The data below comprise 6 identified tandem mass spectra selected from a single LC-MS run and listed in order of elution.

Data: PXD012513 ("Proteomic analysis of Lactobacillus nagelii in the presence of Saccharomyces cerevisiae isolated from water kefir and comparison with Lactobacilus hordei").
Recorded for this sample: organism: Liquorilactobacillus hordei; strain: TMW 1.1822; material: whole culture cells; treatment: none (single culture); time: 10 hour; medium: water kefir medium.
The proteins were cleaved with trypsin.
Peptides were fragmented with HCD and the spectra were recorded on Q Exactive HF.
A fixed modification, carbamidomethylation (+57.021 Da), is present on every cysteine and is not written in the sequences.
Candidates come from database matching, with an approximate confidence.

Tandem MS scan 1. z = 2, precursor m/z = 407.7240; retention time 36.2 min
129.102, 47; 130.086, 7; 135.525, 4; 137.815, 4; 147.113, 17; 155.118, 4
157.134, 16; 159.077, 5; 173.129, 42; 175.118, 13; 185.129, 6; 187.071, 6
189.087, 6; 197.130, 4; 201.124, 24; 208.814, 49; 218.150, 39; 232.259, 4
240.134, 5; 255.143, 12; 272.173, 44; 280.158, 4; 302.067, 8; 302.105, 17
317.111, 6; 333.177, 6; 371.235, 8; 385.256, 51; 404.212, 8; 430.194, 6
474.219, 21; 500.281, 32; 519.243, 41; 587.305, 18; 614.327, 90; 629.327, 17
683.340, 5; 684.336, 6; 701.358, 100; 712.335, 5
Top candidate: LSNDIPR
Est. probability: 99%
Formula: C34H59N11O12; Cleavages seen: 6 of 6; Measured neutral mass: 813.433 Da
Peak labels:
a2: 173.129
y1: 175.118
b2: 201.124
y2-NH3: 255.143
y2: 272.173
internal SND: 317.111
y3: 385.256
b4: 430.194
y4: 500.281
y5: 614.327
y6-NH3: 684.336
y6: 701.358
Probably mixed in: SEKELIDADAK, charge 3, m/z 406.88; its peaks: y1 147.113, y2 218.150, y3 333.177, y4 404.212, b4 474.219, y5 519.243, b5 587.305

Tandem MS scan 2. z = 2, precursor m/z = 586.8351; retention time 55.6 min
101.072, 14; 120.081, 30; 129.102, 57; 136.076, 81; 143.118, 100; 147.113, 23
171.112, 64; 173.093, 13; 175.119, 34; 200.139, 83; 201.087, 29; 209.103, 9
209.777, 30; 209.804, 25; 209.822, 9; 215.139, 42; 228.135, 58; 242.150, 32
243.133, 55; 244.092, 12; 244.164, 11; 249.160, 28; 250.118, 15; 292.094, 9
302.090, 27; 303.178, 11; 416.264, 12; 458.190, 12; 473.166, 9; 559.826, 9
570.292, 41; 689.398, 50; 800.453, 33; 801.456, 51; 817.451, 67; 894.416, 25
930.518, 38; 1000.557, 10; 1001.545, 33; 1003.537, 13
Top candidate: ELIQTTAIQR
Est. probability: 99%
Formula: C50H89N15O17; Cleavages seen: 6 of 9; Measured neutral mass: 1171.656 Da
Peak labels:
immonium Q: 101.072
y1: 175.119
a2: 215.139
b2: 243.133
y2: 303.178
y3: 416.264
y6: 689.398
y7: 817.451

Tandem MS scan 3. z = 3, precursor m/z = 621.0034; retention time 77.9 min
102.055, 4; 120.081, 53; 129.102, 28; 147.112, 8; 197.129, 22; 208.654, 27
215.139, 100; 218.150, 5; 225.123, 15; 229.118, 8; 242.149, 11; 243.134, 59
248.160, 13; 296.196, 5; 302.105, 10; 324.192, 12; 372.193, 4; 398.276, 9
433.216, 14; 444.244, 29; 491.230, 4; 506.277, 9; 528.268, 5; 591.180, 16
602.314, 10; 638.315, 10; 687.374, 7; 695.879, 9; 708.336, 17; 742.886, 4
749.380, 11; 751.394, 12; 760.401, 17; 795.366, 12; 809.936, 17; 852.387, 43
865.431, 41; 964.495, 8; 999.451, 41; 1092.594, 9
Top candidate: ELVEQGIKVPDEYLTK
Est. probability: 99%
Formula: C84H137N19O28; Cleavages seen: 8 of 15; Measured neutral mass: 1859.988 Da
Peak labels:
a1: 102.055
y1-H2O: 129.102
y1: 147.112
internal VP: 197.129
a2: 215.139
b2-H2O: 225.123
internal VE: 229.118
b2: 243.134
y2: 248.160
b3-H2O: 324.192
internal GIKV: 398.276
y7++: 433.216
b6-H2O: 638.315
y12-NH3++: 687.374
y12++: 695.879
b7-H2O: 751.394
y13++: 760.401
y14++: 809.936
y7: 865.431
y8: 964.495
y9: 1092.594

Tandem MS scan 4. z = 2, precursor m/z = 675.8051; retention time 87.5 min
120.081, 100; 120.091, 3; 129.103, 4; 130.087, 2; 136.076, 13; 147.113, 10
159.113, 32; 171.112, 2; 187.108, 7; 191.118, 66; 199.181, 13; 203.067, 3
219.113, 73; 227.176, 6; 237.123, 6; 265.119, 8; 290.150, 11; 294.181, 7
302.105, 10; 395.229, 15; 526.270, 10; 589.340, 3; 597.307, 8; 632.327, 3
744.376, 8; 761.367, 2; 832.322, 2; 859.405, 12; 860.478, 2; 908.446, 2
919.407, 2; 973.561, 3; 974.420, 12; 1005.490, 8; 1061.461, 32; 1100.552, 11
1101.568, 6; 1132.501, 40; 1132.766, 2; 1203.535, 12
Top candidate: FAASDDFAMTFK
Est. probability: 99%
Formula: C62H87N13O19S; Cleavages seen: 11 of 11; Measured neutral mass: 1349.596 Da
Peak labels:
immonium F: 120.081
y1-H2O: 129.103
y1-NH3: 130.087
y1: 147.113
a2: 191.118
internal SD: 203.067
b2: 219.113
b3: 290.150
y2: 294.181
y3: 395.229
y4: 526.270
y5: 597.307
y6: 744.376
y7: 859.405
y8: 974.420
y9: 1061.461
y10: 1132.501
y11: 1203.535

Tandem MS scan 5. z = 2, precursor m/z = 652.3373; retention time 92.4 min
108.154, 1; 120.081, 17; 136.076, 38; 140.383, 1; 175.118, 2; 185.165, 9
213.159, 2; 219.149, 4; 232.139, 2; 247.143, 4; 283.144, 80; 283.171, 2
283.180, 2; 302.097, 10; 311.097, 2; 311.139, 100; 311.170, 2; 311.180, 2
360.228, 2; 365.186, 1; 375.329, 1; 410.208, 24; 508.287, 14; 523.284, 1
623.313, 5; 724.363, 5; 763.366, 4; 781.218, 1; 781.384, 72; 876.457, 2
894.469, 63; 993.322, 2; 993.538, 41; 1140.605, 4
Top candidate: YFVLGTDYLGR
Est. probability: 99%
Formula: C62H90N14O17; Cleavages seen: 9 of 10; Measured neutral mass: 1302.660 Da
Peak labels:
immonium F: 120.081
immonium Y: 136.076
y1: 175.118
internal VL-CO: 185.165
internal VL: 213.159
internal FV-CO: 219.149
y2: 232.139
internal FV: 247.143
a2: 283.144
b2: 311.139
internal FVL: 360.228
b3: 410.208
y4: 508.287
y5: 623.313
y6: 724.363
y7-H2O: 763.366
y7: 781.384
y8-H2O: 876.457
y8: 894.469
y9: 993.538
y10: 1140.605

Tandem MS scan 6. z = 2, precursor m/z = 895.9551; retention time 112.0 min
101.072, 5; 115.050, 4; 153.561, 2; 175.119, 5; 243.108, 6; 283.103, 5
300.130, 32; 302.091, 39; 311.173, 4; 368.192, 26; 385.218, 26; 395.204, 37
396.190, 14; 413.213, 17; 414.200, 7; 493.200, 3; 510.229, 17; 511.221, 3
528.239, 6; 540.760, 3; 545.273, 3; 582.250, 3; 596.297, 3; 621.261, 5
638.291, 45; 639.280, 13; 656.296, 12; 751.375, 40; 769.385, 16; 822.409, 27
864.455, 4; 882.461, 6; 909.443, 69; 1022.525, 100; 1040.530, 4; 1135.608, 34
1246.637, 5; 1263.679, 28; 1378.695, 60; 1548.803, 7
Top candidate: GGQGIDQILSAIQDGYR
Est. probability: 99%
Formula: C76H123N23O27; Cleavages seen: 14 of 16; Measured neutral mass: 1789.896 Da
Peak labels:
immonium Q: 101.072
b2: 115.050
y1: 175.119
b3: 243.108
b4-NH3: 283.103
b4: 300.130
a5: 385.218
y3: 395.204
b5-NH3: 396.190
b5: 413.213
internal QGID: 414.200
y4-NH3: 493.200
y4: 510.229
b6-NH3: 511.221
b6: 528.239
y5-NH3: 621.261
y5: 638.291
b7-NH3: 639.280
b7: 656.296
y6: 751.375
b8: 769.385
y7: 822.409
b9-H2O: 864.455
b9: 882.461
y8: 909.443
y9: 1022.525
b11: 1040.530
y10: 1135.608
y11-NH3: 1246.637
y11: 1263.679
y12: 1378.695
y14: 1548.803